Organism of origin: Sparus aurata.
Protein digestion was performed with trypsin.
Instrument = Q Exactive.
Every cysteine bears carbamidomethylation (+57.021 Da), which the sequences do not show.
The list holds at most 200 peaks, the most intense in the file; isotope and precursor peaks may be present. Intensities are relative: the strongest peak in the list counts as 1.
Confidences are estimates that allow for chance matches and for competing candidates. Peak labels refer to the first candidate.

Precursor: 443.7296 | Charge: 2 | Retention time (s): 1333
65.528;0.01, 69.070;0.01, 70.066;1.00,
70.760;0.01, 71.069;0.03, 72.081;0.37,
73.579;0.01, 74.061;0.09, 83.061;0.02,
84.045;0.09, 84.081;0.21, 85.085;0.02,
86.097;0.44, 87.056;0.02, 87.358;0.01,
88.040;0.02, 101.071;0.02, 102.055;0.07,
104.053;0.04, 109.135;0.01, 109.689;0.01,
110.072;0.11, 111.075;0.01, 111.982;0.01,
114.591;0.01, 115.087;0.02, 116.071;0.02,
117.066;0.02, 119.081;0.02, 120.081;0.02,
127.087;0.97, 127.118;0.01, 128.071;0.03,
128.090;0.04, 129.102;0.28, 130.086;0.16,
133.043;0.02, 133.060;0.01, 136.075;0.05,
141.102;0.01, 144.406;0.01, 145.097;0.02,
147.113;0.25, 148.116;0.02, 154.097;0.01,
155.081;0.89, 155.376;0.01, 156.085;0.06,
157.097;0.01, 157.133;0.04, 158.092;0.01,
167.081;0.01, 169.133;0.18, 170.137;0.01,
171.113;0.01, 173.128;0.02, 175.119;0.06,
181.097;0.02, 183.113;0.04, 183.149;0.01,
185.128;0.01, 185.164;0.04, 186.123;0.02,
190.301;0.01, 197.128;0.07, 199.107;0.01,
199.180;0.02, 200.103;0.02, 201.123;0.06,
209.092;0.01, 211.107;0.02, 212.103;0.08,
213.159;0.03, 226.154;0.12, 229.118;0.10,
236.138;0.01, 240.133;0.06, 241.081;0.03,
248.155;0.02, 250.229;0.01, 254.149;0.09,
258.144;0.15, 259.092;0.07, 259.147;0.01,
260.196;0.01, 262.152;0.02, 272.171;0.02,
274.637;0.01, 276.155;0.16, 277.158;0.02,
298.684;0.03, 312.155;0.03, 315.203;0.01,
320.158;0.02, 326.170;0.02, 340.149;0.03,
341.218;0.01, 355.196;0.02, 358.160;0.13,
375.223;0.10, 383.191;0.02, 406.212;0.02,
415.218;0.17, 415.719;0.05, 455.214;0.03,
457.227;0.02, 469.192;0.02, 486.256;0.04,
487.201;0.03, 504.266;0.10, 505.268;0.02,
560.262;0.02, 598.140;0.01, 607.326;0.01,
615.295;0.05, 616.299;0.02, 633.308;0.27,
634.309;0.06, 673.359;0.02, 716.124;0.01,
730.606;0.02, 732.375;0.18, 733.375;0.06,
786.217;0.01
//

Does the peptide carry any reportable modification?
Negative.

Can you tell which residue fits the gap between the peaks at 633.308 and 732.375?
Here the gap is 99.067, a match for valine (V) with its residue mass of 99.068.

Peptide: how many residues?
The peptide is 8 residues long.

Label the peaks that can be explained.
immonium P 70.066, a2 127.087, b2 155.081, immonium V 72.081, y1-H2O 129.102, y5 633.308, y1 147.113, immonium K-NH3 84.081, y6 732.375, internal PV-CO 169.133, y7++ 415.218, y2 276.155, y1-NH3 130.086, y2-H2O 258.144, internal VEE 358.160, a3 226.154, internal VE 229.118, y3 375.223, y4 504.266, b3 254.149, immonium E-H2O 84.045, immonium E 102.055, internal EE 259.092, internal PV 197.128, y6 isotope 733.375, y5 isotope 634.309, internal VE-CO 201.123, b2 isotope 156.085, y7++ isotope 415.719, y5-H2O 615.295, y4-H2O 486.256, a2 isotope 128.090, internal VEE-H2O 340.149, immonium P isotope 71.069, internal EE-H2O 241.081, internal EEVE 487.201, internal PVEE 455.214, internal PVE 326.170, y5-H2O isotope 616.299, y7-H2O++ 406.212, internal VEEV 457.227, y1 isotope 148.116, b4 383.191, immonium K-NH3 isotope 85.085, y4 isotope 505.268, internal VE-H2O 211.107, a4 355.196, y2 isotope 277.158, y2-H2O isotope 259.147, b3-H2O 236.138, internal PV-CO isotope 170.137

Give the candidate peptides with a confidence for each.
GPVEEVEK
Confidence in the match: near certain, 99%
Alternative assignments: -

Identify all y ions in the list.
y1, y2, y3, y4, y5, y6 and y7.

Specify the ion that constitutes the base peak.
At m/z 70.066: immonium P, corresponding to the immonium ion of proline.